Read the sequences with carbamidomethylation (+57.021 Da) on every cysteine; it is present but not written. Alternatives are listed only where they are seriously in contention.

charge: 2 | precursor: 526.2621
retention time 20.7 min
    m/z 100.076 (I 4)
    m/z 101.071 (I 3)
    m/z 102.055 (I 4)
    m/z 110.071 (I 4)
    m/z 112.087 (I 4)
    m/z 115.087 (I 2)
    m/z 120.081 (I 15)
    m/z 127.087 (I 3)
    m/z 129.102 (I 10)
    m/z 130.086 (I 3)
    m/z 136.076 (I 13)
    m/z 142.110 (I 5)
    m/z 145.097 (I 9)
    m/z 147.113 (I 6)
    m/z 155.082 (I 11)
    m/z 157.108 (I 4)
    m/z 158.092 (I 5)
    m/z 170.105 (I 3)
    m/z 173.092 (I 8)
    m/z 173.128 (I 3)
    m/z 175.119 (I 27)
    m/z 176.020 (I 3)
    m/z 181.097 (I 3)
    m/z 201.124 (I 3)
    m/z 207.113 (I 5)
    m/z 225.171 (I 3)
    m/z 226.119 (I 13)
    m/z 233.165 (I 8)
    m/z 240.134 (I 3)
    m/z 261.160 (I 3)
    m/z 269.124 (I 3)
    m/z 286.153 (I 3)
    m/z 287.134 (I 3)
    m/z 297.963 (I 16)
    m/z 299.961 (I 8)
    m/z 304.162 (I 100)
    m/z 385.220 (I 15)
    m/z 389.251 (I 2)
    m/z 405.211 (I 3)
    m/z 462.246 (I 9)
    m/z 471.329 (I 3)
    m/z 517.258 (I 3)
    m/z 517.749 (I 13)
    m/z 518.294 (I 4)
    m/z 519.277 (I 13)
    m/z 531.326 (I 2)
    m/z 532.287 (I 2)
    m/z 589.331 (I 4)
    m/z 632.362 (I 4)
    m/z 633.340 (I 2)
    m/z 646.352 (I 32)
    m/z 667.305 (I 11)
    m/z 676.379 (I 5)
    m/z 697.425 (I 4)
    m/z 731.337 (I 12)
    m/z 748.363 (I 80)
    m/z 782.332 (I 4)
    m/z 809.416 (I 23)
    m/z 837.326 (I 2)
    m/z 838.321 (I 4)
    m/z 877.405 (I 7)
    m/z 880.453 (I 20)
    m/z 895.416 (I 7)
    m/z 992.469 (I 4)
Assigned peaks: 175.119 is y1 | 304.162 is y2 | 667.305 is y5 | 782.332 is y6 | 895.416 is y7 | 385.220 is b3 | 532.287 is b4 | 633.340 is b5 | 748.363 is b6 | 877.405 is b7 | 157.108 is y1-H2O | 158.092 is y1-NH3 | 286.153 is y2-H2O | 287.134 is y2-NH3 | 731.337 is b6-NH3 | 517.258 is precursor-H2O 2+ | 517.749 is precursor-NH3 2+ | 102.055 is imm(E) | 112.087 is imm(R-NH3) | 120.081 is imm(F)
Proposed peptides:
1) RIDFTDER, 99%
Mods: none
Calculated monoisotopic mass: 1050.5094 Da
Bonds covered: 7 of 7
Measured neutral mass: 1050.510 Da
Order not shown by the fragments: none

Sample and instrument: For digestion, trypsin was used. The peptide ions were fragmented by HCD; the mass spectrometer was Orbitrap Exploris 480.